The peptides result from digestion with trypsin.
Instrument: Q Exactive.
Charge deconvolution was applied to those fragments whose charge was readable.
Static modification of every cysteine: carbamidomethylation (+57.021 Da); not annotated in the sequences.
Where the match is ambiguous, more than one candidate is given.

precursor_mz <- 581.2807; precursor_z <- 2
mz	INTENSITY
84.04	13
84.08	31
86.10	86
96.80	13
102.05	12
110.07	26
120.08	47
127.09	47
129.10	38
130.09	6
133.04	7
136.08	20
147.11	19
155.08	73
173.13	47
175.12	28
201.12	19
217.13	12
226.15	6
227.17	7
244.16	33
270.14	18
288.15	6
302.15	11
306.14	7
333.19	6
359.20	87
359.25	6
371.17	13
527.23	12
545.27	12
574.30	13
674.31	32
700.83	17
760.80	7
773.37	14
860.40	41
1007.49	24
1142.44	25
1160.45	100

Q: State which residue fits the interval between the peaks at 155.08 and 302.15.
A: Between the peaks lies a gap of 147.07, matching phenylalanine (F), for which the residue mass is 147.07.

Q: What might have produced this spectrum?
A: GPFSVEADPSR [firm, 99%]

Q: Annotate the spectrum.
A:
m/z 175.12: y1
m/z 359.20: y3
m/z 545.27: y5
m/z 674.31: y6
m/z 773.37: y7
m/z 860.40: y8
m/z 1007.49: y9
m/z 155.08: b2
m/z 302.15: b3
m/z 371.17: b4-18
m/z 127.09: a2
m/z 84.04: immonium E-18
m/z 102.05: immonium E
m/z 120.08: immonium F

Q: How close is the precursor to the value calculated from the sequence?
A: That is an error of +0.6 ppm, since the calculated m/z is 581.2804.

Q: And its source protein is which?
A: Beta-1,3-N-acetylglucosaminyltransferase lunatic fringe (LFNG, Q8NES3), residues 348 to 358.